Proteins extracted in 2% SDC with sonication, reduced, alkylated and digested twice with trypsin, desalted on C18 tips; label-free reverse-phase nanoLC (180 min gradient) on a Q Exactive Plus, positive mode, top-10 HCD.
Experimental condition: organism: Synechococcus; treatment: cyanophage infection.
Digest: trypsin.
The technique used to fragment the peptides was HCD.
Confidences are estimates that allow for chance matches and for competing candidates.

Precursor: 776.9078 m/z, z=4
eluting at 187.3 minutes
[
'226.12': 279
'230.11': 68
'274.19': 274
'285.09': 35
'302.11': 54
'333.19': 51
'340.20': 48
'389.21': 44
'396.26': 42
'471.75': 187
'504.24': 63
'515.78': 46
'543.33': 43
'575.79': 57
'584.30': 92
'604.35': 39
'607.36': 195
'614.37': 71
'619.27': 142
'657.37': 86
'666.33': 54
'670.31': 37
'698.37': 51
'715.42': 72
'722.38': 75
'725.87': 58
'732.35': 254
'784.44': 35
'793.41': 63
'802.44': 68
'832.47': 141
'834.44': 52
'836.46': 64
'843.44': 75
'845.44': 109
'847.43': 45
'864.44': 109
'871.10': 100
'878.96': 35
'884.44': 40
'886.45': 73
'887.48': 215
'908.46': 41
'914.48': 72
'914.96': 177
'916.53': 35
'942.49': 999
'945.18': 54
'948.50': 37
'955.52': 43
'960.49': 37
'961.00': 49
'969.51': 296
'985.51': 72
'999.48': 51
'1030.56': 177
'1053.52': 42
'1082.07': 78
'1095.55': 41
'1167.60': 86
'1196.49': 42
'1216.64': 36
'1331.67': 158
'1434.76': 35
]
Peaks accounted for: 274.19 [y2] | 389.21 [y3] | 504.24 [y4] | 619.27 [y5] | 732.35 [y6] | 845.44 [y7] | 942.49 [y8] | 471.75 [y8 2+] | 1167.60 [y10] | 584.30 [y10 2+] | 1434.76 [y13] | 887.48 [y16 2+] | 1095.55 [y19 2+] | 333.19 [b3] | 543.33 [b5] | 614.37 [b6] | 715.42 [b7] | 802.44 [b8] | 1030.56 [b10] | 515.78 [b10 2+] | 1216.64 [b11] | 1331.67 [b12] | 666.33 [b12 2+] | 864.44 [b16 2+] | 969.51 [b18 2+] | 1082.07 [b20 2+] | 1053.52 [y9-NH3] | 575.79 [y10-NH3 2+] | 878.96 [y16-NH3 2+] | 784.44 [b8-H2O] | 960.49 [b18-H2O 2+] | 961.00 [b18-NH3 2+] | 226.12 [internal PQ] | 302.11 [internal DW] | 340.20 [internal PNK] | 396.26 [internal GKPL] | 607.36 [internal PNKGPL]
Possible identities:
1. FGKPLATSLDWDPNKGPLPQPLIDDDVR (prob. 99%)
Chemical formula: C141H218N36O43
Mass error: +1.4 ppm
Bonds covered: 19 of 27
Stretches of unproven order: F1-K3, P4-L5, P13-K15, P17-L18, P19-Q20, V27-R28